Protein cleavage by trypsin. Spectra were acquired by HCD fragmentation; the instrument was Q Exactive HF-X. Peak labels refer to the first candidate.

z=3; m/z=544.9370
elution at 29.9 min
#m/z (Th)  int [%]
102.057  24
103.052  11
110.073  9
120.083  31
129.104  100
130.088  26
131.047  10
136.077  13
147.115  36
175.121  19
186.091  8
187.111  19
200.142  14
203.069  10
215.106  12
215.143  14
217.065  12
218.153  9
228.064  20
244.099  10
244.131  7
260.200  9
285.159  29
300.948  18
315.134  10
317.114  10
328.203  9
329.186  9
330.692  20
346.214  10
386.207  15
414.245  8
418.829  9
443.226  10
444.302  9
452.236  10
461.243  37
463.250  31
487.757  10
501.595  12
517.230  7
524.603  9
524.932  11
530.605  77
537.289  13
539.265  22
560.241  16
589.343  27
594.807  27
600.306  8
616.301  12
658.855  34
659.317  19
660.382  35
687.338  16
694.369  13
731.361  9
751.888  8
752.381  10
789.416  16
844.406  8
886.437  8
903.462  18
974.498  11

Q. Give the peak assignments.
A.
147.115 → y1 +K
218.153 → y2 +A
346.214 → y3 +Q
461.243 → y4 +D
589.343 → y5 +K
660.382 → y6 +A
330.692 → y6²⁺
789.416 → y7 +E
903.462 → y8 +N
452.236 → y8²⁺
974.498 → y9 +A
487.757 → y9²⁺
537.289 → y10²⁺ +V
594.807 → y11²⁺ +D
658.855 → y12²⁺ +K
694.369 → y13²⁺ +A
463.250 → y13³⁺
751.888 → y14²⁺ +D
501.595 → y14³⁺
131.047 → b1 +[Carbamyl]-S
317.114 → b3 +DA
560.241 → b5 +KD
659.317 → b6 +V
129.104 → y1-H2O
130.088 → y1-NH3
200.142 → y2-H2O
328.203 → y3-H2O
329.186 → y3-NH3
443.226 → y4-H2O
386.207 → y7-H2O²⁺
886.437 → y8-NH3
228.064 → b2-H2O
103.052 → a1
539.265 → parent-NH3³⁺
285.159 → int(VAN)
315.134 → int(ANE)
102.057 → E immonium

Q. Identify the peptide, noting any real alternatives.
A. [Carbamyl]-SDAKDVANEAKDQAK - 0.90